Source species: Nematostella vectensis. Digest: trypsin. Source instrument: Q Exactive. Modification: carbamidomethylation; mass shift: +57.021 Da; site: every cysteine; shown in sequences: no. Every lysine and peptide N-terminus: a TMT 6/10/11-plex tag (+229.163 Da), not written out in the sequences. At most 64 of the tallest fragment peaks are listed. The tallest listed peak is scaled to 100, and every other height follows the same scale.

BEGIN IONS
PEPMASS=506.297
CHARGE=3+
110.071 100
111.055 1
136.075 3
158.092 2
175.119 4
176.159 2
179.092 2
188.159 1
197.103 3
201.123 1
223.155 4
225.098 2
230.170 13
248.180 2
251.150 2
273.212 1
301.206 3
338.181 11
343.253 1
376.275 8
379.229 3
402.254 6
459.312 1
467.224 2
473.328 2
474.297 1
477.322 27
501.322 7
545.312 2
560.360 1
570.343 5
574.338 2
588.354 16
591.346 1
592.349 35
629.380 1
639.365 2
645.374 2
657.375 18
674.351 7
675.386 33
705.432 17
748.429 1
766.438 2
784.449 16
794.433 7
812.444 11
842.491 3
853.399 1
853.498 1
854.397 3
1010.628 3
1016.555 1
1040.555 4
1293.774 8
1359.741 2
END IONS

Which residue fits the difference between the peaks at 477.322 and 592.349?
That is a gap of 115.027, so it matches aspartate (D) (residue mass 115.027).

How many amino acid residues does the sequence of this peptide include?
Its length is 10 residues.

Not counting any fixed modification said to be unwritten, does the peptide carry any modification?
Nope.

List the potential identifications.
ATVSSHIDTK
Confidence: high, 99%

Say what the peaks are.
{"110.07": "H immonium", "592.35": "y3", "675.39": "b5", "477.32": "y2", "657.38": "b5-H2O", "705.43": "y4", "784.45": "a6", "588.35": "b4", "230.17": "tag ion", "338.18": "internal SHI", "812.44": "b6", "376.28": "y1", "501.32": "b3", "794.43": "b6-H2O", "402.25": "b2", "570.34": "b4-H2O", "1040.56": "b8", "223.16": "internal HI-CO", "301.21": "b1", "842.49": "y5", "197.10": "internal SH-CO", "574.34": "y3-H2O", "225.10": "internal SH", "467.22": "internal HIDT", "251.15": "internal HI", "473.33": "a3", "273.21": "a1", "560.36": "a4", "201.12": "internal TV", "459.31": "y2-H2O", "1016.56": "y7"}

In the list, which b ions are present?
b1, b2, b3, b4, b5, b6 and b8.

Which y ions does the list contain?
y1, y2, y3, y4, y5 and y7.

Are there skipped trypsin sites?
The peptide contains none.

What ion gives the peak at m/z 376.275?
It is y1 at m/z 376.275: the last residue (K), charge 1+.